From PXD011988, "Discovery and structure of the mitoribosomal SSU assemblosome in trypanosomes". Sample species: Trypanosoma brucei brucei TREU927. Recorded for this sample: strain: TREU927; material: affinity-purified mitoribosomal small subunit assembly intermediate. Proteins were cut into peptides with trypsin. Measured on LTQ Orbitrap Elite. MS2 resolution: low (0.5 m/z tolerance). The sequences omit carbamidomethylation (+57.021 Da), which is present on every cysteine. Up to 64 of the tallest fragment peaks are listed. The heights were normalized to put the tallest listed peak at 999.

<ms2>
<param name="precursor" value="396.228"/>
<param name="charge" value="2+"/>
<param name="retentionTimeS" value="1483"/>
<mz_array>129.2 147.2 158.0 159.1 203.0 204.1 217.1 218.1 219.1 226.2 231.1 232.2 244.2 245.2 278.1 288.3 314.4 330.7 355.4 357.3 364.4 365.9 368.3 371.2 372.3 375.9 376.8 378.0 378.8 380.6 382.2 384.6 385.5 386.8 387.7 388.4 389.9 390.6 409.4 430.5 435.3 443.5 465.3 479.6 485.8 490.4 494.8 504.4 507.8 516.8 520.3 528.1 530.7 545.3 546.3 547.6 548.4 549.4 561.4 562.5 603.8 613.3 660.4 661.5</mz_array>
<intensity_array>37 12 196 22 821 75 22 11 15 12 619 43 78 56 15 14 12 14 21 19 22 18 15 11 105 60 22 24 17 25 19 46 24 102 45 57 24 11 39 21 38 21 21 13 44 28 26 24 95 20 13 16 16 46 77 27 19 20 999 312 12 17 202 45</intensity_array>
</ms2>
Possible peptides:
1. MVGFIPK | 99%
Molecular formula: C38H62N8O8S
Calculated monoisotopic mass: 790.4411 Da
Intensity explained: 64%
Source protein: Uncharacterized protein (Tb04.2L9.1360, Q581Q0)
Location: 21-27
Taxon: Trypanosoma brucei
Observed mass: 790.441 Da
Peaks accounted for:
ion	m/z
y1-H2O	129.2
a2	203.0
b2	231.1
y2	244.2
b4	435.3
y4	504.4
y5	561.4
y5 M+1	562.5
y6	660.4
y6 M+1	661.5